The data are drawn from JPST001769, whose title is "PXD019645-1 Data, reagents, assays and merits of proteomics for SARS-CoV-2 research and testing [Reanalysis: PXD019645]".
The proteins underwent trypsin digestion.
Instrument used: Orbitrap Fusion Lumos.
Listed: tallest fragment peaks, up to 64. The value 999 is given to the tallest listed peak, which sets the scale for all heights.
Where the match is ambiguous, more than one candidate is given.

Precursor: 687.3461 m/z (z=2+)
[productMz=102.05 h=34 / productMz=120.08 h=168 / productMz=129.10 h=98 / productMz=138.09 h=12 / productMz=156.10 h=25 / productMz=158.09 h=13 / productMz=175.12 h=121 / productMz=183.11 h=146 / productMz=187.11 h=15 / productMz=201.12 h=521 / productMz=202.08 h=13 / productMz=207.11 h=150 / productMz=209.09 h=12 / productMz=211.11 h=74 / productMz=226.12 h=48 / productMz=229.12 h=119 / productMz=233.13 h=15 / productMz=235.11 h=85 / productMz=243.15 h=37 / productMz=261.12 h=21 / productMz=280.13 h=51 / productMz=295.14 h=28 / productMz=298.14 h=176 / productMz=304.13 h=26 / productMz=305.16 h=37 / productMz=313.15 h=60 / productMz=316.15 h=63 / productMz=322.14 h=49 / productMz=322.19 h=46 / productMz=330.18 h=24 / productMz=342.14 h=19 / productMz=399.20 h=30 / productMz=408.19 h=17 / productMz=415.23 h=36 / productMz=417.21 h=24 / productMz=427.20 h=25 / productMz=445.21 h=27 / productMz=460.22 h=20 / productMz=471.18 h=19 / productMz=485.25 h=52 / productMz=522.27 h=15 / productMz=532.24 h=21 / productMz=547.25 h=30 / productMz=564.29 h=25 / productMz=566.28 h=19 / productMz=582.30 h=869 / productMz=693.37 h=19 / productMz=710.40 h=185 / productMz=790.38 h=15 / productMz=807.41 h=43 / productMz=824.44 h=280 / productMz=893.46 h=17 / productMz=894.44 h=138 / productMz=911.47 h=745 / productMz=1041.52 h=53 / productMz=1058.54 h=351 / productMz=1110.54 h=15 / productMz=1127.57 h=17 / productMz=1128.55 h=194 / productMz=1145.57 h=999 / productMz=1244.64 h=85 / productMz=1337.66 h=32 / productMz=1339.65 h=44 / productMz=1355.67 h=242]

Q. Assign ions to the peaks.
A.
175.12 → y1 +R
322.19 → y2 +F
485.25 → y3 +Y
582.30 → y4 +P
710.40 → y5 +K
824.44 → y6 +N
911.47 → y7 +S
1058.54 → y8 +F
1145.57 → y9 +S
1244.64 → y10 +V
229.12 → b2 +EV
316.15 → b3 +S
158.09 → y1-NH3
305.16 → y2-NH3
693.37 → y5-NH3
807.41 → y6-NH3
893.46 → y7-H2O
894.44 → y7-NH3
1041.52 → y8-NH3
1128.55 → y9-NH3
564.29 → y9-H2O^2
211.11 → b2-H2O
298.14 → b3-H2O
445.21 → b4-H2O
532.24 → b5-H2O
102.05 → a1
201.12 → a2
187.11 → int VS
202.08 → int SN
207.11 → int SF-CO
233.13 → int PY-CO
235.11 → int SF
243.15 → int NK
261.12 → int PY
304.13 → int SFS-H2O
322.14 → int SFS
330.18 → int SNK
408.19 → int PYF
120.08 → Imm-F

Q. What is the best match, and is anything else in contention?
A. EVSFSNKPYFR
Est. probability: 0.99

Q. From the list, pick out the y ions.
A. y1, y2, y3, y4, y5, y6, y7, y8, y9 and y10.

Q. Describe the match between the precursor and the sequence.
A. Since the calculated m/z is 687.3461, the error works out to +0.1 ppm.